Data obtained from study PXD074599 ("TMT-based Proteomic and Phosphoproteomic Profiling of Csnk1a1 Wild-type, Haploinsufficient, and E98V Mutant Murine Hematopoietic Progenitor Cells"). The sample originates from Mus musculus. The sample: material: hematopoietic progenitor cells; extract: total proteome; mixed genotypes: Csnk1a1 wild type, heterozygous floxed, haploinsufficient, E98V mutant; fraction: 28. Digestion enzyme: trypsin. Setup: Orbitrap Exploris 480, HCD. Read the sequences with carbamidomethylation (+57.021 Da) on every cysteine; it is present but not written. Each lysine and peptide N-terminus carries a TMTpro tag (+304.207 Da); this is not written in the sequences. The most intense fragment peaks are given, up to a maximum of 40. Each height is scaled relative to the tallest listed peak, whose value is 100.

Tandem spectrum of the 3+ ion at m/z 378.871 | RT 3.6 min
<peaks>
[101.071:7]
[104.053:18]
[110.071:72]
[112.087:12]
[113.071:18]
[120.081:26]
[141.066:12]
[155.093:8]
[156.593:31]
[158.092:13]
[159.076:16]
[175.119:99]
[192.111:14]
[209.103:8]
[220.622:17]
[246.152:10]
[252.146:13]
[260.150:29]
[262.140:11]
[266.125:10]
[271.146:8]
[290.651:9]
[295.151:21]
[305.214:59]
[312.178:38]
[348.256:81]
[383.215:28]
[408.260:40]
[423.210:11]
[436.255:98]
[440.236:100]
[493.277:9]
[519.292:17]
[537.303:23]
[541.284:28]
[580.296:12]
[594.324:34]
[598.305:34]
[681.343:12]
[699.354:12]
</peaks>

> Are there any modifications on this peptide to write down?
No modification to report.

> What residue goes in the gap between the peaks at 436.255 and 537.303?
The distance between the peaks is 101.048, which fits the residue mass of threonine (T), 101.048.

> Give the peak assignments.
175.12 = y(1)+, 312.18 = y(2)+, 156.59 = y(2)++, 383.22 = y(3)+, 192.11 = y(3)++, 440.24 = y(4)+, 220.62 = y(4)++, 541.28 = y(5)+, 271.15 = y(5)++, 598.31 = y(6)+, 699.35 = y(7)+, 436.26 = b(1)+, 537.30 = b(2)+, 594.32 = b(3)+, 158.09 = y(1)-NH3+, 295.15 = y(2)-NH3+, 423.21 = y(4)-NH3+, 262.14 = y(5)-H2O++, 580.30 = y(6)-H2O+, 290.65 = y(6)-H2O++, 681.34 = y(7)-H2O+, 519.29 = b(2)-H2O+, 408.26 = a(1)+, 141.07 = internal-TG-H2O, 159.08 = internal-TG, 209.10 = internal-AH, 266.13 = internal-GAH, 104.05 = imm. M, 110.07 = imm. H, 112.09 = imm. R-NH3, 305.21 = cleaved tag

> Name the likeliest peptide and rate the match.
MTGTGAHR, 99%

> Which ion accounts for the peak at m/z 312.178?
The m/z 312.178 peak is y(2)+, meaning the last 2 residues (HR), charge 1+.

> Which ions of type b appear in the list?
b1, b2 and b3.

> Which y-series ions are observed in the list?
y1, y2, y3, y4, y5, y6 and y7.